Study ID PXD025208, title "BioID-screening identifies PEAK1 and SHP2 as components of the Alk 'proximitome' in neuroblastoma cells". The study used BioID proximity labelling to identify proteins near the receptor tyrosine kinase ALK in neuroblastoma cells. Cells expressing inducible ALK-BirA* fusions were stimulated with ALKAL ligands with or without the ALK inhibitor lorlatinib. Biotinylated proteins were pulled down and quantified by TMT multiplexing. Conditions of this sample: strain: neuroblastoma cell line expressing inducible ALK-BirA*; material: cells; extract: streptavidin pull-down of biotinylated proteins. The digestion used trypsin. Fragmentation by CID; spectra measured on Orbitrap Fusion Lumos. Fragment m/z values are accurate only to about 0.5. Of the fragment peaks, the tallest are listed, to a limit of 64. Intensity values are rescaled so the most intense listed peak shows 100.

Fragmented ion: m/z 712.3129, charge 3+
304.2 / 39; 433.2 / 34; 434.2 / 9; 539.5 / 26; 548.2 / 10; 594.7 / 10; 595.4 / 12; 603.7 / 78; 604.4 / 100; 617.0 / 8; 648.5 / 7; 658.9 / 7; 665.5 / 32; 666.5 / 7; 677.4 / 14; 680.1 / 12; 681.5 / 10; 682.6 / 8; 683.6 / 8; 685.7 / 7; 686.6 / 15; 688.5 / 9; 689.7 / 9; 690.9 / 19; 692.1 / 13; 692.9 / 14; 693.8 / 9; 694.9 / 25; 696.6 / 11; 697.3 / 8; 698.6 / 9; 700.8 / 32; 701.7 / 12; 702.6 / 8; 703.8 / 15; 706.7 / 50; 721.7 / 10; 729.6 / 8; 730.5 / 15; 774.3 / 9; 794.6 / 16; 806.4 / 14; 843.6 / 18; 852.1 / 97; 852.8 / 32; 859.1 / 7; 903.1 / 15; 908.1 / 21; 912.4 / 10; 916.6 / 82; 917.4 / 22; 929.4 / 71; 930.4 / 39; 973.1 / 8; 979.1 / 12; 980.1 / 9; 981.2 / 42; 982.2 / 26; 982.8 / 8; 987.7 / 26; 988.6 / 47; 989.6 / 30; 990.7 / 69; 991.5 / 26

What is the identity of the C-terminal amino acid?
Arginine (R)

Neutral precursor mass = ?
The neutral mass is 2133.917 Da, from (m/z − 1.00728) × 3.

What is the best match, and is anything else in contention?
[TMTpro]-NHSGNDERDEEDEER
How sure: 0.99

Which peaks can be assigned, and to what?
y2 +ER: 304.2
y3 +E: 433.2
y4 +D: 548.2
y5 +E: 677.4
y6 +E: 806.4
y8²⁺ +RD: 539.5
y9²⁺ +E: 603.7
y14²⁺: 859.1
b6: 929.4
b9²⁺ +ERD: 665.5
b10²⁺ +E: 729.6
b11²⁺ +E: 794.6
b12²⁺ +D: 852.1
b13²⁺ +E: 916.6
b14²⁺ +E: 981.2
b6-NH3: 912.4
y3 13C: 434.2
b6 13C: 930.4

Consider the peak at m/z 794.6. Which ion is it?
The peak at m/z 794.6 comes from b11²⁺, that is, the first 11 residues (NHSGNDERDEE), charge 2+.

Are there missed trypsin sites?
The chain stayed uncut after R8, which makes 1.

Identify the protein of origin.
PHD finger protein 6 (PHF6, Q8IWS0), residues 328 to 342.